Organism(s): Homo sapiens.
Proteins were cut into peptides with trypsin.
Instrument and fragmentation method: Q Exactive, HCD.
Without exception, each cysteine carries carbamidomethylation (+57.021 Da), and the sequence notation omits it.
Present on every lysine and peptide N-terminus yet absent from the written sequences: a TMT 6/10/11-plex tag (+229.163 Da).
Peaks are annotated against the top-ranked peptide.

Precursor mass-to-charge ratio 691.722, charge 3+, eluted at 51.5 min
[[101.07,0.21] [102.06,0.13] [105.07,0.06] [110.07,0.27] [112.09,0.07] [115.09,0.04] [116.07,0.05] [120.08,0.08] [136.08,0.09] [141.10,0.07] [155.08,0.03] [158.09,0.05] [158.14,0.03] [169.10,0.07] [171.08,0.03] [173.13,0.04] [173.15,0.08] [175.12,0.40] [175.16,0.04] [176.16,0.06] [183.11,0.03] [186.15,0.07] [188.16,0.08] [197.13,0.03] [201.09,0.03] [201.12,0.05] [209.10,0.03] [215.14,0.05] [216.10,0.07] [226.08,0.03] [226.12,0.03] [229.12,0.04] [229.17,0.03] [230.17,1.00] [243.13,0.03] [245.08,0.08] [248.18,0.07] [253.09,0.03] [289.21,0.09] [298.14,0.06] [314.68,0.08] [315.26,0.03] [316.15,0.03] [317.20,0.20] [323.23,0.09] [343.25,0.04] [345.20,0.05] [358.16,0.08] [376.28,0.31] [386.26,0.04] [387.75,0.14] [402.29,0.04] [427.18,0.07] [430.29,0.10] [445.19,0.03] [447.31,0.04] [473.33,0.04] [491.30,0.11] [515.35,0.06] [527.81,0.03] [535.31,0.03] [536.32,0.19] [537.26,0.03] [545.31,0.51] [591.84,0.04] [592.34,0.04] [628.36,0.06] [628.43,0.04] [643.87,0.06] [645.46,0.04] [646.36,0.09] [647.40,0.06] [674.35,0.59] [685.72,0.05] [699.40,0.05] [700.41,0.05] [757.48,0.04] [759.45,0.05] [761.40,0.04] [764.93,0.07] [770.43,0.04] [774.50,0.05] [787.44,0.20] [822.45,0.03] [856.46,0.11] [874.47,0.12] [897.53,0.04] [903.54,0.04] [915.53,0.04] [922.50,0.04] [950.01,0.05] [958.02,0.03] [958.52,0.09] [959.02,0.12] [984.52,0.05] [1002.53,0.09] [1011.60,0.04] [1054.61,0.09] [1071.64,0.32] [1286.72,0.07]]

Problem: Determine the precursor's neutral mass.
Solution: In daltons, 2072.144, from (m/z − 1.00728) × 3.

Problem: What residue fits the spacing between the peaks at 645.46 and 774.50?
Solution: The gap comes to 129.04. The residue that fits is glutamate (E), residue mass 129.04.

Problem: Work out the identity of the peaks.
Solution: 175.12 (y1), 645.46 (y3), 323.23 (y3^2), 774.50 (y4), 387.75 (y4^2), 903.54 (y5), 1071.64 (y7), 536.32 (y7^2), 1286.72 (y9), 643.87 (y9^2), 700.41 (y10^2), 764.93 (y11^2), 822.45 (y12^2), 317.20 (b1), 430.29 (b2), 545.31 (b3), 674.35 (b4), 787.44 (b5), 874.47 (b6), 1002.53 (b7), 158.09 (y1-NH3), 515.35 (y2-NH3), 628.43 (y3-NH3), 757.48 (y4-NH3), 1054.61 (y7-NH3), 527.81 (y7-NH3^2), 591.84 (y8-NH3^2), 856.46 (b6-H2O), 984.52 (b7-H2O), 289.21 (a1), 402.29 (a2), 646.36 (a4), 759.45 (a5), 685.72 (p-H2O^3), 141.10 (internal PA-CO), 169.10 (internal PA), 173.13 (internal IS-CO), 183.11 (internal IS-H2O), 201.09 (internal AQ[Deamidated]), 201.12 (internal IS), 215.14 (internal EI-CO), 216.10 (internal SQ), 226.12 (internal QP), 229.12 (internal LD), 243.13 (internal EI), 245.08 (internal DE), 298.14 (internal PAQ[Deamidated]), 358.16 (internal LDE), 427.18 (internal PAQ[Deamidated]E), 445.19 (internal DEIS), 101.07 (imm(Q)), 102.06 (imm(E)), 112.09 (imm(R-NH3)), 230.17 (cleaved tag), 592.34 (y8-NH3^2 isotope)

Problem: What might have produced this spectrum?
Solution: SLDEISQPAQ[Deamidated]ELKR - 0.99